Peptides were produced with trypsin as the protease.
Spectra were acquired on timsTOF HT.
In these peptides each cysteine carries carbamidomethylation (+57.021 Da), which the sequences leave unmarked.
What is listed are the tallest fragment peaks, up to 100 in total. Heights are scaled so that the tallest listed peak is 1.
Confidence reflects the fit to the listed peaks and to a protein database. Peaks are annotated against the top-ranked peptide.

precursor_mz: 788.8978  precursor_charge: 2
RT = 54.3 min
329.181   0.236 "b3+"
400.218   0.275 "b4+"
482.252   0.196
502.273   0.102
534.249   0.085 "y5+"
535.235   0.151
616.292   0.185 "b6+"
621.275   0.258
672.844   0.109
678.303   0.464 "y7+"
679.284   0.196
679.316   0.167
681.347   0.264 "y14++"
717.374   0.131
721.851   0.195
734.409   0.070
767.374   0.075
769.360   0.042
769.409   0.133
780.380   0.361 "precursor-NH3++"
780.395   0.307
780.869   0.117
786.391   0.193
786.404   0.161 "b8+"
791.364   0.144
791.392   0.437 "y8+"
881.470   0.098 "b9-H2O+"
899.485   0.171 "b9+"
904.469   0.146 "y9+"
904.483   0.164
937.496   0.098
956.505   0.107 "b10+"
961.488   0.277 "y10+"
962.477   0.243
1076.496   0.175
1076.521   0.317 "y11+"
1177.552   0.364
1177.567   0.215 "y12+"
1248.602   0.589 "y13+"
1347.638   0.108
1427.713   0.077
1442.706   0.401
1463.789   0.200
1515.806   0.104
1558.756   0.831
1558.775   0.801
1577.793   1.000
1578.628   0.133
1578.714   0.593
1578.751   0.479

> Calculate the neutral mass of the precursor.
The value is 1575.781 Da, the product of (m/z − 1.00728) and 2.

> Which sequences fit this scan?
1. NTLATN[Deamidated]GLLGSNGDTK (almost certain, 99%)

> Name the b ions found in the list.
b3, b4, b6, b8, b9 and b10.

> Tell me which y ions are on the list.
y5, y7, y8, y9, y10, y11, y12, y13 and y14.

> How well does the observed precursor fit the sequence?
The mass error is +4.4 ppm, as the calculated m/z is 788.8943.

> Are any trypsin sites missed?
Missed sites: 0.